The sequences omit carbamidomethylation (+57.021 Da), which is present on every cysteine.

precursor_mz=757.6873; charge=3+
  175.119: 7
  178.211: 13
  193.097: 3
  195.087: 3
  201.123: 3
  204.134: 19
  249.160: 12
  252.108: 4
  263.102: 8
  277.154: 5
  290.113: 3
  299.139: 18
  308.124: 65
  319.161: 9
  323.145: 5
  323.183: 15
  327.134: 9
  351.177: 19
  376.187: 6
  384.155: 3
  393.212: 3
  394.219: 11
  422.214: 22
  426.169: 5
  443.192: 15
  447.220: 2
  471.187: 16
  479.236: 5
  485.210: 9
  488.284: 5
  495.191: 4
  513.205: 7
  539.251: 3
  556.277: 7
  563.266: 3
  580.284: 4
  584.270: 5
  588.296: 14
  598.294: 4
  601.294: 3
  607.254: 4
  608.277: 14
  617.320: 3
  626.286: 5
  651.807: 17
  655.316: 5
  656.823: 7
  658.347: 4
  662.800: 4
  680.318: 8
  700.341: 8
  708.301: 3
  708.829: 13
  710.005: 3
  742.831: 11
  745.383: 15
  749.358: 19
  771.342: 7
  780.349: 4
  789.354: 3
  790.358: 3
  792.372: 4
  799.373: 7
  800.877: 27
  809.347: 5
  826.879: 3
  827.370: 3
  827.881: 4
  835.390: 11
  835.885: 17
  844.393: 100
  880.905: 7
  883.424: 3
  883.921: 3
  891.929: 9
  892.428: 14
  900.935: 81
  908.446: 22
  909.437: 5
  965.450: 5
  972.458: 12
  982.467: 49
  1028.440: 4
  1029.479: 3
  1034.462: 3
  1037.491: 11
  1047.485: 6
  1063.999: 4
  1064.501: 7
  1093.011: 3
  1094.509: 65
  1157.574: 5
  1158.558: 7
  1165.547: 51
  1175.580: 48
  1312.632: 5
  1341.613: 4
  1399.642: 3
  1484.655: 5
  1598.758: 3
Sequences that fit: {"SGYYLSSNSHPLRTTCQDGK": "99%"}
Mods: only the fixed ones
Chemical formula: C95H147N29O34S
Intensity explained: 55%
Bonds covered: 15 of 19
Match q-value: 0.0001
Order not shown by the fragments: S1-G2, S7-N8, P11-L12, G19-K20
Fragment matches:
m/z 201.12: internal-LS
m/z 204.13: y2
m/z 249.16: internal-YL-CO
m/z 277.15: internal-YL
m/z 290.11: b3-H2O
m/z 299.14: internal-YY-CO
m/z 308.12: b3
m/z 319.16: y3
m/z 327.13: internal-YY
m/z 384.16: internal-GYY
m/z 426.17: internal-SNSH
m/z 443.19: a4
m/z 447.22: y4
m/z 471.19: b4
m/z 556.28: a5
m/z 584.27: b5
m/z 588.30: y10 2+
m/z 607.25: y5
m/z 655.32: y17 3+
m/z 656.82: y11 2+
m/z 700.34: y12 2+
m/z 708.30: y6
m/z 792.37: y14-NH3 2+
m/z 800.88: y14 2+
m/z 809.35: y7
m/z 835.39: y15-H2O 2+
m/z 835.89: y15-NH3 2+
m/z 844.39: y15 2+
m/z 891.93: y16-H2O 2+
m/z 892.43: y16-NH3 2+
m/z 900.94: y16 2+
m/z 965.45: y8
m/z 982.47: y17 2+
m/z 1034.46: b18 2+
m/z 1064.00: y18 2+
m/z 1064.50: y18 2+ iso1
m/z 1157.57: y10-H2O
m/z 1158.56: y10-NH3
m/z 1175.58: y10
m/z 1312.63: y11

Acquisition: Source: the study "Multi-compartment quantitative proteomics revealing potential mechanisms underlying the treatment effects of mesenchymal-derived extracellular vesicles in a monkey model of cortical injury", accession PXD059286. The biological material was derived from Macaca mulatta. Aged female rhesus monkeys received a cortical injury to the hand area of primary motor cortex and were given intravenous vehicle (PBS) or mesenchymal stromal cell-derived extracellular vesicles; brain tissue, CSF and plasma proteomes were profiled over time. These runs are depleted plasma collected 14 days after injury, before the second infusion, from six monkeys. Recorded for this sample: material: depleted plasma; health: cortical injury of primary motor cortex; time: 14 days after injury (before second infusion). Digested with trypsin. Acquisition: HCD on Orbitrap Fusion Lumos.